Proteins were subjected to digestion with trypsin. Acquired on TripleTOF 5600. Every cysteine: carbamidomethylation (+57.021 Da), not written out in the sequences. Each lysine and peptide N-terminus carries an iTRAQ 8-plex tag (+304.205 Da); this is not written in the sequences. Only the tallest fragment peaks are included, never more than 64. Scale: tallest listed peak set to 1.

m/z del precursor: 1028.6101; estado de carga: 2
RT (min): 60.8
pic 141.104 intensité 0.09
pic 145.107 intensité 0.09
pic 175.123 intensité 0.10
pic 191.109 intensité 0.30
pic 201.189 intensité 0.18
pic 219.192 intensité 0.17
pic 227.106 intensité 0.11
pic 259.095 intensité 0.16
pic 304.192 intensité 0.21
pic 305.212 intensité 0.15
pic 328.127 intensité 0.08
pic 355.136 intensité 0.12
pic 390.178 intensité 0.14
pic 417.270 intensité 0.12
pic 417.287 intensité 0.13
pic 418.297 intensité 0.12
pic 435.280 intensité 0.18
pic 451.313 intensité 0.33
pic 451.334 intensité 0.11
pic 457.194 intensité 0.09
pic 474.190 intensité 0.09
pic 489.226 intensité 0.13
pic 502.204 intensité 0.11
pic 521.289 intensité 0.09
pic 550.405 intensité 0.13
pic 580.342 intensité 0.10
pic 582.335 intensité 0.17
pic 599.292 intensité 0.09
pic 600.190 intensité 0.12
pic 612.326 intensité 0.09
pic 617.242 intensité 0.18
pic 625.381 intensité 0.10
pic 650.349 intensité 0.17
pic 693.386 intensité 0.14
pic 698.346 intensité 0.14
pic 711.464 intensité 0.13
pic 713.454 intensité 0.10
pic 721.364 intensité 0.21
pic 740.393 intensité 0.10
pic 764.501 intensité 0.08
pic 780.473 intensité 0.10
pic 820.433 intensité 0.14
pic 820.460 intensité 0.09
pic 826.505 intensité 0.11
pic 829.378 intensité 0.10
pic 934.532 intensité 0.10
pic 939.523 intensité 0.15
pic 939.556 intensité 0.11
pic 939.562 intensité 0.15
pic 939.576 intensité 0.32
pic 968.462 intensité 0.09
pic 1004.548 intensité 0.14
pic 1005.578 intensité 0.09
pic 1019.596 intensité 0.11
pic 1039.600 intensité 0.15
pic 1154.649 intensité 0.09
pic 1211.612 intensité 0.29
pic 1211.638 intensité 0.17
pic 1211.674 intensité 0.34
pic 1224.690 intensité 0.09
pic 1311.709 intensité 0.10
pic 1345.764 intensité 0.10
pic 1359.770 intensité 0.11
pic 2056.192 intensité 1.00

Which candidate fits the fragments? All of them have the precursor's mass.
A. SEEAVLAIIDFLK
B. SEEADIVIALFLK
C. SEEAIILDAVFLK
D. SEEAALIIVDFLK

A (SEEAVLAIIDFLK).

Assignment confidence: 99%
Peak identities: 451.31 = y1, 939.58 = y5, 721.36 = b4, 305.21 = tag ion, 1004.55 = b7, 820.43 = b5, 711.46 = y3, 826.51 = y4, 1019.60 = parent-H2O 2+, 1345.76 = b10, 521.29 = b2